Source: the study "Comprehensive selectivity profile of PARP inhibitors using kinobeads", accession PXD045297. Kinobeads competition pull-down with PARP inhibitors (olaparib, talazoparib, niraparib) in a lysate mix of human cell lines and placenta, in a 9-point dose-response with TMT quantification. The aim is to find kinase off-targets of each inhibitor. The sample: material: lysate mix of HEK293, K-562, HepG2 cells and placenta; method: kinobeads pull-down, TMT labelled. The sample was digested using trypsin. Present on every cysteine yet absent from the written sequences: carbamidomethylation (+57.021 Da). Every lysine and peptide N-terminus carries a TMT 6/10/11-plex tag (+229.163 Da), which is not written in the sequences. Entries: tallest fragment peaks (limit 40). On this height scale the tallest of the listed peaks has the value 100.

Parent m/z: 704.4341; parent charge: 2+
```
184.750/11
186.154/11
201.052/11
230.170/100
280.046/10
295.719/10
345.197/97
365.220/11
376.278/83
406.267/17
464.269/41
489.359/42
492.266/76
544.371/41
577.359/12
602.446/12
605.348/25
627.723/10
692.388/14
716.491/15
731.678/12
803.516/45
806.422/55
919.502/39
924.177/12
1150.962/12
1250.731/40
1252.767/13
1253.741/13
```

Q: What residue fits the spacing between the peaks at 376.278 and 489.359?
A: The observed gap, 113.081, agrees with the residue mass of leucine or isoleucine (L/I), 113.084.

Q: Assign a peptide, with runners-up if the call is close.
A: DFISNLLK (0.99)

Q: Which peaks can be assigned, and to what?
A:
cleaved tag 230.170
b1 345.197
y1 376.278
a2 464.269
y2 489.359
b2 492.266
a3 577.359
y3 602.446
b3 605.348
b4 692.388
y4 716.491
y5 803.516
b5 806.422
b6 919.502

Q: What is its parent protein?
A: Myosin light chain kinase, smooth muscle (MYLK, Q15746), residues 1694 to 1701.

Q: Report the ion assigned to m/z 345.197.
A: m/z 345.197, ion b1, the first residue (D), charge 1+.

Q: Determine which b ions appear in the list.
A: b1, b2, b3, b4, b5 and b6.